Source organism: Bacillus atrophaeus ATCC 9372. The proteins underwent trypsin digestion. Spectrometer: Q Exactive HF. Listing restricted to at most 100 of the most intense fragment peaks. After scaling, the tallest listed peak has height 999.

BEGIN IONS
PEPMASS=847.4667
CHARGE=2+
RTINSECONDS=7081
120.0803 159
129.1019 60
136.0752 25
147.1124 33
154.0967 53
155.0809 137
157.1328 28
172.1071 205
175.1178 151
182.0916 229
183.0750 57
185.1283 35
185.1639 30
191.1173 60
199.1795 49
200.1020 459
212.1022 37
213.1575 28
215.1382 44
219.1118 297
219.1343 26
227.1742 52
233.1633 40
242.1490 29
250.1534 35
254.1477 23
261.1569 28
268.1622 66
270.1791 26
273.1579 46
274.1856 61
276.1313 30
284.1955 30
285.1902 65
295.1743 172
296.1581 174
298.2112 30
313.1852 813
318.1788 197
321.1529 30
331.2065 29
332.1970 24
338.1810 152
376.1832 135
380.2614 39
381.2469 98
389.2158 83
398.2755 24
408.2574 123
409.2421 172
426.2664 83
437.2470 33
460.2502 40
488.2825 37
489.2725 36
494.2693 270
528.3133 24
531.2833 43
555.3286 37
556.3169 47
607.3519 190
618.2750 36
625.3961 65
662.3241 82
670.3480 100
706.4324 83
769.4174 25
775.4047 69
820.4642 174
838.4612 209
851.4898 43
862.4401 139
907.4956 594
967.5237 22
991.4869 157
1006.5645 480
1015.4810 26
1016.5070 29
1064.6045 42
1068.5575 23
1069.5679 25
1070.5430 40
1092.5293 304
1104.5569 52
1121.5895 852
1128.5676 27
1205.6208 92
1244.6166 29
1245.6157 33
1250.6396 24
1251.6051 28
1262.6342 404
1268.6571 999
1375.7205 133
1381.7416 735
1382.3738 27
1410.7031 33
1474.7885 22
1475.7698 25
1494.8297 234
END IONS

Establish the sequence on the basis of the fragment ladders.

The precursor m/z of 847.4667 at charge 2+ translates to a neutral mass of 1692.919 Da.

Starting from water plus a proton (19.018), the y series reads from the C-terminus:
y1 175.1178: +156.1000 = R
y2 338.1810: +163.0632 = Y
y3 437.2470: +99.0660 = V
y4 494.2693: +57.0223 = G
y5 607.3519: +113.0826 = L/I
y7 820.4642: +213.1123 = perhaps G + R, or N + V (order unknown)
y8 907.4956: +87.0314 = S
y9 1006.5645: +99.0689 = V
y10 1121.5895: +115.0250 = D
y11 1268.6571: +147.0676 = F
y12 1381.7416: +113.0845 = L/I
y13 1494.8297: +113.0881 = L/I
How far from the last y ion to MH+? 199.10 = perhaps A + Q (order unknown)

With a proton (1.007) as the starting point, the b ladder from the N-terminus reads:
b2 200.1020: +199.0947 = perhaps A + Q (order unknown)
b3 313.1852: +113.0832 = L/I
b4 426.2664: +113.0812 = L/I

So far the sequence reads <199.0947>LLFDVS<213.1123>LGVYR, with masses in place of the unread parts. L stands for leucine or isoleucine, which have the same mass.

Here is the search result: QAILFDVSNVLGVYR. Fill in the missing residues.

The gap of 199.0947 is QA, calculated 199.096.
The gap of 213.1123 is NV, calculated 213.111.
The peptide's calculated mass is 1692.920 Da.

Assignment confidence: secure, 99%
What each peak is: y1 = 175.1178, y2 = 338.1810, y3 = 437.2470, y4 = 494.2693, y5 = 607.3519, y7 = 820.4642, y8 = 907.4956, y9 = 1006.5645, y10 = 1121.5895, y11 = 1268.6571, y12 = 1381.7416, y13 = 1494.8297, b2 = 200.1020, b3 = 313.1852, b4 = 426.2664, y2-NH3 = 321.1529, y10-NH3 = 1104.5569, y11-H2O = 1250.6396, b2-H2O = 182.0916, b2-NH3 = 183.0750, b3-H2O = 295.1743, b3-NH3 = 296.1581, b4-H2O = 408.2574, b4-NH3 = 409.2421, b5-H2O = 555.3286, b6-H2O = 670.3480, b7-H2O = 769.4174, b10-H2O = 1069.5679, b10-NH3 = 1070.5430, a2 = 172.1071, a3 = 285.1902, a4 = 398.2755, precursor-H2O 2+ = 838.4612, internal AI-CO = 157.1328, internal AI = 185.1283, internal VL-CO = 185.1639, internal IL-CO = 199.1795, internal VL = 213.1575, internal IL = 227.1742, internal LF-CO = 233.1633, internal LF = 261.1569, internal VLG = 270.1791, internal AIL = 298.2112, internal LFD = 376.1832, imm F = 120.0803, imm Y = 136.0752